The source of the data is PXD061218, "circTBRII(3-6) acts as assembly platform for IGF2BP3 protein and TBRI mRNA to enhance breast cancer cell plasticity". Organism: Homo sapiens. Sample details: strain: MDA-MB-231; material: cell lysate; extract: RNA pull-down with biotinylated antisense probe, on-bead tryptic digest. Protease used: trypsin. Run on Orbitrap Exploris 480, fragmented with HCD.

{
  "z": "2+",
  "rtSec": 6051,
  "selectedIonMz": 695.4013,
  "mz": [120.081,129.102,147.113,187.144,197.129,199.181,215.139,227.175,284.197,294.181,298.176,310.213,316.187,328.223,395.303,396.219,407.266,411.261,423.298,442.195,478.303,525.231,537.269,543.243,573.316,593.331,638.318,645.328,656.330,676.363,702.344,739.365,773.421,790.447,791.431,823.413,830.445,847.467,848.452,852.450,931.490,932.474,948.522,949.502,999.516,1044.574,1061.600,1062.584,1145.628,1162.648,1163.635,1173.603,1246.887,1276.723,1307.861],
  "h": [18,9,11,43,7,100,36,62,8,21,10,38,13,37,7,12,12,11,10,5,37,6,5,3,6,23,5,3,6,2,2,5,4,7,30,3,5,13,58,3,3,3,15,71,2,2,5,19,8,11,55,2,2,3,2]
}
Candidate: IITLTGPTN(deam)AIFK
Probability: 99%
Not ruled out: none in contention
Chemical formula: C65H108N14O19
Theoretical neutral mass: 1388.7915 Da
Precursor mass error: -2.5 ppm
Intensity explained: 86%
Bond coverage: 11 of 12
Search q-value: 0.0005
From protein: Poly(rC)-binding protein 1 (PCBP1, Q15365)
Location: 58-70
Species: Homo sapiens
Observed mass: 1388.788 Da
Assignments:
- y1, 147.113
- y2, 294.181
- y3, 407.266
- y4, 478.303
- y5, 593.331
- y7, 791.431
- y7 2+, 396.219
- y8, 848.452
- y9, 949.502
- y10, 1062.584
- y11, 1163.635
- y12, 1276.723
- b2, 227.175
- b3, 328.223
- y1-H2O, 129.102
- y6-H2O, 676.363
- y7-H2O, 773.421
- y8-H2O, 830.445
- y9-H2O, 931.490
- y9-NH3, 932.474
- y10-H2O, 1044.574
- y11-H2O, 1145.628
- y11-H2O 2+, 573.316
- b3-H2O, 310.213
- b4-H2O, 423.298
- a2, 199.181
- internal IT-CO, 187.144
- internal IT-H2O, 197.129
- internal IT, 215.139
- internal TLT-H2O, 298.176
- internal TLT, 316.187
- internal PTN(deam)AIF, 645.328
- immonium F, 120.081